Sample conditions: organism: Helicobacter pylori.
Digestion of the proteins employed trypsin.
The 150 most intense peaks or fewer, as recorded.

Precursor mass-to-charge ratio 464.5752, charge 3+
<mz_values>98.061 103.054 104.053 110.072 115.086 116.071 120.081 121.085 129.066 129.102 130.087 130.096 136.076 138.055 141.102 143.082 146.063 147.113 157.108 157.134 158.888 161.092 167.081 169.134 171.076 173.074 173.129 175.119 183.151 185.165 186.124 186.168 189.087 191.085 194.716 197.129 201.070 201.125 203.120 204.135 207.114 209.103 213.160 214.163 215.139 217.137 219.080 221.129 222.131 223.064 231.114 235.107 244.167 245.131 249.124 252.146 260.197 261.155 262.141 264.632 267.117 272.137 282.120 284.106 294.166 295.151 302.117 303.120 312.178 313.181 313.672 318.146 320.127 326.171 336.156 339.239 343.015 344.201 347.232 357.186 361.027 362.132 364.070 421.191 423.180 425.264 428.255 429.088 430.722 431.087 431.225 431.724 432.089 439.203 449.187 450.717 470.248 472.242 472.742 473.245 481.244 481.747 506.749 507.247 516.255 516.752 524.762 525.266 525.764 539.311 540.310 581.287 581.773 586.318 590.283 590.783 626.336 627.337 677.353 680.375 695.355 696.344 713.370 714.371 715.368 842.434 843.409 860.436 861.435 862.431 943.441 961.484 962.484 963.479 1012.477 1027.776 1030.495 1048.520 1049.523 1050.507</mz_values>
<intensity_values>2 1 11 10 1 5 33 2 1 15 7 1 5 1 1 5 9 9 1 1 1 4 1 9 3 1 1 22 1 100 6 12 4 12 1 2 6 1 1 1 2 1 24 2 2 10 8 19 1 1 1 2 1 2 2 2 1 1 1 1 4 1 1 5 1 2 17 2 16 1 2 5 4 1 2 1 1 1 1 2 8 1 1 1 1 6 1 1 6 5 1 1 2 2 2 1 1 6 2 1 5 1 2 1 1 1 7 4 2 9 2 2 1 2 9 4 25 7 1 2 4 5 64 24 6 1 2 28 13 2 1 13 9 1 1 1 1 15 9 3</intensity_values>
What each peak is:
175.119  y1
312.178  y2
425.264  y3
626.336  y5
313.672  y5^2
713.370  y6
357.186  y6^2
860.436  y7
430.722  y7^2
961.484  y8
481.244  y8^2
1048.520  y9
524.762  y9^2
590.283  y10^2
213.160  b2
344.201  b3
157.108  y1-H2O
294.166  y2-H2O
295.151  y2-NH3
695.355  y6-H2O
696.344  y6-NH3
842.434  y7-H2O
843.409  y7-NH3
472.242  y8-H2O^2
581.773  y10-NH3^2
185.165  a2
161.092  int. ST-CO
171.076  int. ST-H2O
189.087  int. ST
191.085  int. MS-CO
201.070  int. MS-H2O
207.114  int. FS-CO
217.137  int. IM-CO
219.080  int. MS
221.129  int. TF-CO
231.114  int. TF-H2O
235.107  int. FS
245.131  int. IM
249.124  int. TF
302.117  int. MST-H2O
318.146  int. STF-H2O
320.127  int. MST
336.156  int. STF
104.053  imm. M
110.072  imm. H
120.081  imm. F
121.085  imm. F 13C
186.168  a2 13C
214.163  b2 13C
222.131  int. TF-CO 13C
303.120  int. MST-H2O 13C
313.181  y2 13C
431.225  y7^2 13C
431.724  y7^2 13C2
472.742  y8-H2O^2 13C
473.245  y8-H2O^2 13C2
481.747  y8^2 13C
525.266  y9^2 13C
525.764  y9^2 13C2
590.783  y10^2 13C
627.337  y5 13C
714.371  y6 13C
715.368  y6 13C2
861.435  y7 13C
862.431  y7 13C2
962.484  y8 13C
963.479  y8 13C2
1049.523  y9 13C
Leading candidate: VIMSTFSSNIHR
Reliability: 99%
Not ruled out: none found
Modifications: none
Chemical formula: C60H98N18O18S
Monoisotopic mass: 1390.7027 Da
Precursor error: +0.8 ppm
Bond coverage: 9 of 11
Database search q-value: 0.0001
Protein match: Ribonuclease J (rnj, P56185)
Protein positions: 360-371
Protein's organism: Helicobacter pylori
Residues whose order the peaks leave open: V1-I2, S8-N9